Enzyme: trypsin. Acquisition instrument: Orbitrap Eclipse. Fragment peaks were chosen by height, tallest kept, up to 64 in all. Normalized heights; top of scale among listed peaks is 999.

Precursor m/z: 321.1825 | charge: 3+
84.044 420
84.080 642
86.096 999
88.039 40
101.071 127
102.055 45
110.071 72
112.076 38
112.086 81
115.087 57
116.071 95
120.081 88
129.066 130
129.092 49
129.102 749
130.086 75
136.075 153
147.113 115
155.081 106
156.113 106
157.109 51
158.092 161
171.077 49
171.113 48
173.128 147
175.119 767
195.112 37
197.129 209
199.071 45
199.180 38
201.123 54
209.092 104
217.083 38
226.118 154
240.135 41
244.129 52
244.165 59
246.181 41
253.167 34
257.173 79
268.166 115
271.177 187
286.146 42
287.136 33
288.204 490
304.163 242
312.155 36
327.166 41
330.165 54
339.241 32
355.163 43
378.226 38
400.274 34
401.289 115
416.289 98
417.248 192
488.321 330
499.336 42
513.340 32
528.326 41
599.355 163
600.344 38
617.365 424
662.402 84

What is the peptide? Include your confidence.
TDKESLLR
ID confidence: very high
Other contenders: none

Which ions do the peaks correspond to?
86.096 (immonium L/I), 175.119 (y1), 84.080 (immonium K-NH3), 288.204 (y2), 617.365 (y5), 84.044 (immonium E-H2O), 488.321 (y4), 271.177 (y2-NH3), 599.355 (y5-H2O), 158.092 (y1-NH3), 173.128 (internal-SL-CO), 401.289 (y3), 112.086 (immonium R-NH3), 330.165 (internal-ESL), 201.123 (internal-SL), 244.129 (internal-DK), 157.109 (y1-H2O), 199.071 (b2-H2O), 102.055 (immonium E), 327.166 (b3-H2O), 88.039 (immonium D), 217.083 (b2), 312.155 (internal-ESL-H2O)

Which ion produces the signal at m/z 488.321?
mz=488.321; ion=y4; description=the last 4 residues (SLLR), charge 1+

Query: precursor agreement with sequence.
The error is +1.7 ppm, given a calculated m/z of 321.1819.